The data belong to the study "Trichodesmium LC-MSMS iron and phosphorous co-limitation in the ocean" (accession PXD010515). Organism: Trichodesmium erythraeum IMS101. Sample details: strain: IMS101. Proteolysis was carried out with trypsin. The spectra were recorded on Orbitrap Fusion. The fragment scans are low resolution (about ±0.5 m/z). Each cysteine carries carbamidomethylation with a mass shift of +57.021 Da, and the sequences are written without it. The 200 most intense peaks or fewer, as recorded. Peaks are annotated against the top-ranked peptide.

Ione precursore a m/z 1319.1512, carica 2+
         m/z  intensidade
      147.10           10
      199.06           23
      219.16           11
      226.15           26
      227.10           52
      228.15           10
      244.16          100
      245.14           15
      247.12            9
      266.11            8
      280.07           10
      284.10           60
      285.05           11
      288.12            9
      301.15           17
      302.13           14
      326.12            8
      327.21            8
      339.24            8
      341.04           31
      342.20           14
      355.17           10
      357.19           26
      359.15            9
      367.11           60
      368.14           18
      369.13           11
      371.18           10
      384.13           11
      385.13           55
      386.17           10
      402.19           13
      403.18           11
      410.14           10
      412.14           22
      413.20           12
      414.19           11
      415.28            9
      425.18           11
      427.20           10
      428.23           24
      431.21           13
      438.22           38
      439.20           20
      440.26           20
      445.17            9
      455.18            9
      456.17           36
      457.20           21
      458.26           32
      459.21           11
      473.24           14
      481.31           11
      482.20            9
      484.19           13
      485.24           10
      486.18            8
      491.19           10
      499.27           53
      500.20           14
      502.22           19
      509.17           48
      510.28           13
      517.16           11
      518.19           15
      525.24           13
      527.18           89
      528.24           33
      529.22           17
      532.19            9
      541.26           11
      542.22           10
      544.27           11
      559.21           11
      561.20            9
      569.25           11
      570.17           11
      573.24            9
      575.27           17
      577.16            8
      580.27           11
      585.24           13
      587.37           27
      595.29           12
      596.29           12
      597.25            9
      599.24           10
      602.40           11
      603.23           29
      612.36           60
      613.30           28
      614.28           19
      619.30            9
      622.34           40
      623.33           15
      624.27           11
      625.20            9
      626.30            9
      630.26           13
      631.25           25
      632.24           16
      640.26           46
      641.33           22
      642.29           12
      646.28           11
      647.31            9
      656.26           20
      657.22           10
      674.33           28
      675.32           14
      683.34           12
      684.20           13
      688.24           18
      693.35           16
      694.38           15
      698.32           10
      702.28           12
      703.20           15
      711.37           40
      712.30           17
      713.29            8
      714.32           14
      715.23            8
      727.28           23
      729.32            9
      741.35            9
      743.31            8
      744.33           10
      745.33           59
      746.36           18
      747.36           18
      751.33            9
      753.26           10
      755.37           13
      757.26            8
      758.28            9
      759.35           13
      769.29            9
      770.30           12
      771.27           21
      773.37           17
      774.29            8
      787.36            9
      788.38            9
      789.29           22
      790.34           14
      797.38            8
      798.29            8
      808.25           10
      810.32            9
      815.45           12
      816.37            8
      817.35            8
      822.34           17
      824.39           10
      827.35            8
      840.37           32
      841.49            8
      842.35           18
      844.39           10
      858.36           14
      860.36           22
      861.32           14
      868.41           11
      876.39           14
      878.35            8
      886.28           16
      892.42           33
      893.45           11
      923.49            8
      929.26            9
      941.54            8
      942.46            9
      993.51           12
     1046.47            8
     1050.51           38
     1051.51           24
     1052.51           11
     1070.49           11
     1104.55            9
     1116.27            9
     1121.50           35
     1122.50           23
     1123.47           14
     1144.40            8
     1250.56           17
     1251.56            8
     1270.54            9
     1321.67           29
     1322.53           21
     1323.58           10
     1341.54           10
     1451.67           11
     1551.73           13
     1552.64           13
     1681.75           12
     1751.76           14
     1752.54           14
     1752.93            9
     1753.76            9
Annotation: y1 (147.10) | a2 (219.16) | y2-18 (226.15) | y2-17 (227.10) | y2 (244.16) | b2 (247.12) | b3-18 (326.12) | y3-18 (339.24) | y3 (357.19) | y4-18 (440.26) | a4 (445.17) | b4-18 (455.18) | y4 (458.26) | y4 M+1 (459.21) | b4 (473.24) | a5 (502.22) | y5-18 (569.25) | y5 (587.37) | a6 (603.23) | b6 (631.25) | a7 (674.33) | b7-18 (684.20) | b7 (702.28) | y7 (745.33) | y7 M+1 (746.36) | b8-18 (755.37) | b8 (773.37) | b8 M+1 (774.29) | b9-18 (868.41) | y8 (892.42) | y8 M+1 (893.45) | y9 (993.51) | y10 (1050.51) | y10 M+1 (1051.51) | y11-17 (1104.55) | y11 (1121.50) | y11 M+1 (1122.50) | y12 (1250.56) | y12 M+1 (1251.56) | y13 (1321.67) | y13 M+1 (1322.53) | y15 (1551.73) | y15 M+1 (1552.64) | y17 (1751.76)
Sequences that fit:
- FVPEGTAALAETEAEAGTFGTETLPK: 0.99
Molecular formula: C117H181N27O42 | Share of listed intensity explained: 28% | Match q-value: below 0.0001 | Protein match: Hemolysin-type calcium-binding region (Tery_3467, Q10YW6) | Protein positions: 437-462 | Order taken from the database: F1-V2, P3-E4, G5-T6, A10-E11, T12-E13, G20-T21